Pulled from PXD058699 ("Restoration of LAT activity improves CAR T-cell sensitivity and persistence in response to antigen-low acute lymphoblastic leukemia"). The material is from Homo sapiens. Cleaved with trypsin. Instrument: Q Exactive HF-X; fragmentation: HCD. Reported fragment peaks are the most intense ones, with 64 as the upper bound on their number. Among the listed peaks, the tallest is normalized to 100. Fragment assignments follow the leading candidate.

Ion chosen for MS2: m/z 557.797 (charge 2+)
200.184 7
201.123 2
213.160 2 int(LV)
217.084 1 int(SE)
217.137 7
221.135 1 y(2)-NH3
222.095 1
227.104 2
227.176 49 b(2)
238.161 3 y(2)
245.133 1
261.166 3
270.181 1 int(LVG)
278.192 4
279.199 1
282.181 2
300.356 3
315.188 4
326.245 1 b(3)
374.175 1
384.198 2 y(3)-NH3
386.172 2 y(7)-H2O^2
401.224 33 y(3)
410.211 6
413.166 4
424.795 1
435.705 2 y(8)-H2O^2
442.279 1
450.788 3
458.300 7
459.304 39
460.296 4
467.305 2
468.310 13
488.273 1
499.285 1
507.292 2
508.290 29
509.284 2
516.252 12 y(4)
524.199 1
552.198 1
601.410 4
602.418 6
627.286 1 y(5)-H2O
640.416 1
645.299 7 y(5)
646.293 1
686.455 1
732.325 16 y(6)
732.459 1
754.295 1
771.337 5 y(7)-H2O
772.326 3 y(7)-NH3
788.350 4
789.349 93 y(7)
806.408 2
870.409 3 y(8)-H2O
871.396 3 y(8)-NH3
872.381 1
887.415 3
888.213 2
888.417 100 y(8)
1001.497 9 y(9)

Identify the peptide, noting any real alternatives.
LLVGSEDYGR(+6)
How sure: almost certain, 99%
Could also be: none

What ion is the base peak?
m/z 888.417 corresponds to y(8), i.e. the last 8 residues (VGSEDYGR), charge 1+.

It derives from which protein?
Spectrin alpha chain, non-erythrocytic 1 (SPTAN1, Q13813), residues 1785 to 1794.

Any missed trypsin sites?
There are none.